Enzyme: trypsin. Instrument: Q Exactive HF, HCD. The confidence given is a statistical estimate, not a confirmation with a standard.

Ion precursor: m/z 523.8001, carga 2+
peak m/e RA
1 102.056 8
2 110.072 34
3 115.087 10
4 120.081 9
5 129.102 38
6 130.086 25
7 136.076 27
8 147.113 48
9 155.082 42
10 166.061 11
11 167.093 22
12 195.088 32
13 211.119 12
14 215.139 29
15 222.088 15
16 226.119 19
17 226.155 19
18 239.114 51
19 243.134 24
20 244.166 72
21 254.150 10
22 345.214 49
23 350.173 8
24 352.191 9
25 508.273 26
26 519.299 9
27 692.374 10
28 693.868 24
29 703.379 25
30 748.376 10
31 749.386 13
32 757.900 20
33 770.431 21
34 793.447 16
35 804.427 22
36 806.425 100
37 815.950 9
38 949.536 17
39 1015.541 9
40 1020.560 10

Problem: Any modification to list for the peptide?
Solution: No.

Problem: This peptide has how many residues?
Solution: 10 residues in total.

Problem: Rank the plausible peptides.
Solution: PGVSYVVPTK
Estimated confidence: 0.95

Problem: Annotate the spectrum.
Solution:
| m/z | ion |
|---|---|
| 129.102 | y1-H2O |
| 130.086 | y1-NH3 |
| 136.076 | immonium Y |
| 147.113 | y1 |
| 155.082 | b2 |
| 226.155 | a3 |
| 254.150 | b3 |
| 345.214 | y3 |
| 350.173 | int. VSY |
| 793.447 | y7 |
| 949.536 | y9 |

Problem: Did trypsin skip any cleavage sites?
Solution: Missed sites: 0.